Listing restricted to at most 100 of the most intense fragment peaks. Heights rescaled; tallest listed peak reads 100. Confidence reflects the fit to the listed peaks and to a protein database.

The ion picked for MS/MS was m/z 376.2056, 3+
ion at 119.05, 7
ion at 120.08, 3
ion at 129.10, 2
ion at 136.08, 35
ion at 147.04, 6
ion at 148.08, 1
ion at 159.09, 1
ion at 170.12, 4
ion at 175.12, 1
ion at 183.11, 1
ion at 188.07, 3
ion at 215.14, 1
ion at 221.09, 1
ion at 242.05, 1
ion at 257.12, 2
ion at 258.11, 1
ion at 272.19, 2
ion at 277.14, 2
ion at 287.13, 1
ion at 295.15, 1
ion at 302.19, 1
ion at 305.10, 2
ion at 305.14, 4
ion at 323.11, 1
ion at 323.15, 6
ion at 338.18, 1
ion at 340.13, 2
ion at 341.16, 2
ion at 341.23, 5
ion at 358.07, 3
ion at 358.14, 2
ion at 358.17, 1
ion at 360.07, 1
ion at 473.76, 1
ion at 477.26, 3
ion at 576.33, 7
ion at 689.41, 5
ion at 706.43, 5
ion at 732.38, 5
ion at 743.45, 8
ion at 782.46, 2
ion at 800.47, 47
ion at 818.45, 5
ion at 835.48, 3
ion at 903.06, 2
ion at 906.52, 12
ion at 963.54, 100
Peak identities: 338.18 = y(2) +RY, 706.43 = y(5) +IVR, 835.48 = y(6) +E, 906.52 = y(7) +A, 963.54 = y(8) +G, 221.09 = b(2) +YG, 477.26 = y(3)-NH3, 576.33 = y(4)-NH3, 689.41 = y(5)-NH3, 818.45 = y(6)-NH3, 473.76 = y(8)-NH3 2+, 258.11 = internal GAE, 136.08 = imm. Y
First choice: YGAEIVRRY
Confidence: confident
Mods: none
Elemental formula: C51H79N15O14
Monoisotopic mass: 1125.5931 Da
Precursor mass error: +1.7 ppm
Intensity explained: 57%
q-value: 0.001
Precursor neutral mass: 1125.595 Da
Order taken from the database: I5-R7, R8-Y9

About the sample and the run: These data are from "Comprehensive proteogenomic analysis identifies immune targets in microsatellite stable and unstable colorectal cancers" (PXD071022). Sample organism: Homo sapiens. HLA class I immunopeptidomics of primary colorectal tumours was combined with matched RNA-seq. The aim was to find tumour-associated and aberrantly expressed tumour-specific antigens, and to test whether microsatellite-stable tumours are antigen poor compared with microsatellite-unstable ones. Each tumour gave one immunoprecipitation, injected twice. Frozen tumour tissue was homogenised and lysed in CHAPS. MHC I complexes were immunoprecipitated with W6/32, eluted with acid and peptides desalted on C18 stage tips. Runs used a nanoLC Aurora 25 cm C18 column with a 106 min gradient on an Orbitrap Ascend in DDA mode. The sample: material: primary tumor tissue (large intestine); clinical group: colorectal adenocarcinoma; extract: HLA class I peptides (W6/32 immunoprecipitation). Digestion: none; peptides measured without protease treatment. Spectrometer: Orbitrap Ascend.